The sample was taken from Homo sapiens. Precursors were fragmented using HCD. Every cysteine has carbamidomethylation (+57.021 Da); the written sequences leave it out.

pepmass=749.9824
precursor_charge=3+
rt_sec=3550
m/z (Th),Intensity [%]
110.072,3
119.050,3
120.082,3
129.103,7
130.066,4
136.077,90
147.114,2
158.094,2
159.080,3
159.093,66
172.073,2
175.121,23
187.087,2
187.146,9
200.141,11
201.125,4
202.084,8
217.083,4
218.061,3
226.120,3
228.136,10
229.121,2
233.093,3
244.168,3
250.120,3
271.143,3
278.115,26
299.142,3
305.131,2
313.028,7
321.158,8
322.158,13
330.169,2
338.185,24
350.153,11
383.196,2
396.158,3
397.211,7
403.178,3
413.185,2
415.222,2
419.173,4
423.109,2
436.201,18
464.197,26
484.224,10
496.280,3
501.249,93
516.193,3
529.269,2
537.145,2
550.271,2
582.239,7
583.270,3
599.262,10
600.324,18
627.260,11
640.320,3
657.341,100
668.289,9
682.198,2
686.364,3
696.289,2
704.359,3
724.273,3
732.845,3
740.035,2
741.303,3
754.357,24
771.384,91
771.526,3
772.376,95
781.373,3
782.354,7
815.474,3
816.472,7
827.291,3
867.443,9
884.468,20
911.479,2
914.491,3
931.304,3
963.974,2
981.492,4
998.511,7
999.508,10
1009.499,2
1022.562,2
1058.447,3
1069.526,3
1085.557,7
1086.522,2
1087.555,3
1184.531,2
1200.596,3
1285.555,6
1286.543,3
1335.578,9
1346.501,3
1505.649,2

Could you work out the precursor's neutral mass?
By the relation M = (m/z − 1.00728) × 3, M is 2246.925 Da.

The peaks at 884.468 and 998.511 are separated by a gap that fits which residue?
Here the gap is 114.043, a match for asparagine (N) with its residue mass of 114.043.

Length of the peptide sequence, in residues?
Length: 17 residues.

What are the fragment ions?
657.341: y5 | 501.249: y3 | 771.384: y6 | 136.077: immonium Y | 159.093: immonium W | 278.115: YN internal | 464.197: WYN internal | 338.185: y2 | 754.357: y6-NH3 | 175.121: y1 | 884.468: y7 | 600.324: y4 | 322.158: a2 | 200.141: NL-CO internal | 627.260: b4 | 350.153: b2 | 599.262: a4 | 484.224: y3-NH3 | 228.136: NL internal | 867.443: y7-NH3 | 321.158: y2-NH3 | 202.084: SN internal | 998.511: y8 | 981.492: y8-NH3 | 217.083: TD internal | 640.320: y5-NH3 | 250.120: YN-CO internal | 271.143: NGV internal | 158.094: y1-NH3 | 172.073: NG internal | 537.145: CCTD internal

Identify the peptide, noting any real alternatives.
YWYNCCTDSNLNGVYYR (very high, 98%)

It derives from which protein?
Angiopoietin-related protein 7 (ANGPTL7, O43827), residues 293 to 309.

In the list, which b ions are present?
b2 and b4.